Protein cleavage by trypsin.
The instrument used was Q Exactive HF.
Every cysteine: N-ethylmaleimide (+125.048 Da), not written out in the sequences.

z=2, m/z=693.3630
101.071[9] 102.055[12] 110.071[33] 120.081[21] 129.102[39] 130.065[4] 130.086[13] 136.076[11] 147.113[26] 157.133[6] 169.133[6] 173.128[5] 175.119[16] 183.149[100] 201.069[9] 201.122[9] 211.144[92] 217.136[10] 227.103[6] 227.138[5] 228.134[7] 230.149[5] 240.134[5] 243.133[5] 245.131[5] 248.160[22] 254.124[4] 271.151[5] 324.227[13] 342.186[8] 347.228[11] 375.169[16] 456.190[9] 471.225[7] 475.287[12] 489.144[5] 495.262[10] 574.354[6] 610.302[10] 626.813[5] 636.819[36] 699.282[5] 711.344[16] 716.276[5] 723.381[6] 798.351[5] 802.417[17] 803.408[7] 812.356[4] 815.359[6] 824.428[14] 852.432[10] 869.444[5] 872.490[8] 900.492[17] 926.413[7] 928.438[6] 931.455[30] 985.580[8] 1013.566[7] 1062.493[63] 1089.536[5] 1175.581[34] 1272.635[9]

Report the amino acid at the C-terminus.
Lysine, i.e. K.

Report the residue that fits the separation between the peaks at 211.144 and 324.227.
The distance between the peaks is 113.083, which fits the residue mass of leucine or isoleucine (L/I), 113.084.

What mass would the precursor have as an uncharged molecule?
1384.711 Da. Working: subtract the proton mass 1.00728 from the m/z, then multiply by 2.

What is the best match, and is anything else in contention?
LPLMECVQVTK (confident, 99%)

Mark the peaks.
101.07 Q immonium, 102.06 E immonium, 129.10 y1-H2O, 130.09 y1-NH3, 147.11 y1, 173.13 int. VT-CO, 183.15 a2, 201.12 int. VT, 211.14 b2, 217.14 int. LM-CO, 228.13 int. VQ, 230.15 y2-H2O, 245.13 int. LM, 248.16 y2, 324.23 b3, 342.19 int. PLM, 347.23 y3, 456.19 int. CVQ, 471.23 int. PLME, 475.29 y4, 489.14 int. MEC, 574.35 y5, 636.82 y10^2+, 699.28 int. PLMEC, 798.35 int. PLMECV, 802.42 y6, 931.46 y7, 1062.49 y8, 1175.58 y9, 1272.64 y10

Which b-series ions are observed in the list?
b2 and b3.

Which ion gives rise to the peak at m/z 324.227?
The ion at m/z 324.227 is b3, corresponding to the first 3 residues (LPL), charge 1+.

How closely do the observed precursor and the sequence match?
The m/z should be 693.3620 in theory, so the error is +1.4 ppm.